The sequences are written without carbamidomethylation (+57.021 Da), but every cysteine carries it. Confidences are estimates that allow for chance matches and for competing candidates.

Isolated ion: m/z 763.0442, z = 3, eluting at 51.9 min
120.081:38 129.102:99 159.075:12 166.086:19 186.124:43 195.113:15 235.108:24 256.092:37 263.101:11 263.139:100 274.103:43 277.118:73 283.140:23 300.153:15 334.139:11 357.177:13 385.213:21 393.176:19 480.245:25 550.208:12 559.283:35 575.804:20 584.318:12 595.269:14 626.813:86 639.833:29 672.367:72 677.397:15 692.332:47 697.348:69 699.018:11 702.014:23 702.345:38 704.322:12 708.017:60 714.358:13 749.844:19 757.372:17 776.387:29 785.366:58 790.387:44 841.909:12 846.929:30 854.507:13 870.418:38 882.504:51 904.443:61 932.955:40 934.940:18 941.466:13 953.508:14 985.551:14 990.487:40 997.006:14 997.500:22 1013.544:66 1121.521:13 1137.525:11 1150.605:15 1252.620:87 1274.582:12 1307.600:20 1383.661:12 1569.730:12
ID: RSVSELPIMHQDWLN[Deamidated]GKEF
Est. probability: 99%
Mods: deamidation on N15
Mass error: +0.2 ppm
Bond coverage: 14 of 18
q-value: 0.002
Neutral mass: 2286.111 Da
Fragment matches:
120.081 38 imm F
129.102 99 ?
159.075 12 ?
166.086 19 y1+
186.124 43 ?
195.113 15 ?
235.108 24 ?
256.092 37 ?
263.101 11 ?
263.139 100 ?
274.103 43 ?
277.118 73 y2-H2O+
283.140 23 ?
300.153 15 ?
334.139 11 ?
357.177 13 ?
385.213 21 b7++
393.176 19 ?
480.245 25 y4+
550.208 12 ?
559.283 35 b5+
575.804 20 b10++
584.318 12 ?
595.269 14 y5+
626.813 86 ?
639.833 29 b11++
672.367 72 b6+
677.397 15 ?
692.332 47 ?
697.348 69 b12++
699.018 11 ?
702.014 23 ?
702.345 38 ?
704.322 12 ?
708.017 60 ?
714.358 13 ?
749.844 19 ?
757.372 17 parent-NH3+++
776.387 29 ?
785.366 58 ?
790.387 44 b13++
841.909 12 ?
846.929 30 b14++
854.507 13 a8+
870.418 38 ?
882.504 51 b8+
904.443 61 b15++
932.955 40 b16++
934.940 18 ?
941.466 13 ?
953.508 14 ?
985.551 14 a9+
990.487 40 ?
997.006 14 b17++
997.500 22 b17++ 13C
1013.544 66 b9+
1121.521 13 ?
1137.525 11 y9+
1150.605 15 b10+
1252.620 87 ?
1274.582 12 y10+
1307.600 20 ?
1383.661 12 ?
1569.730 12 ?

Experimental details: The sample was sourced from Homo sapiens. Conditions of this sample: strain: HEK 293T; extract: chymotrypsin digest. Proteins were cut into peptides with chymotrypsin. MS instrument: Q Exactive | fragmentation: HCD.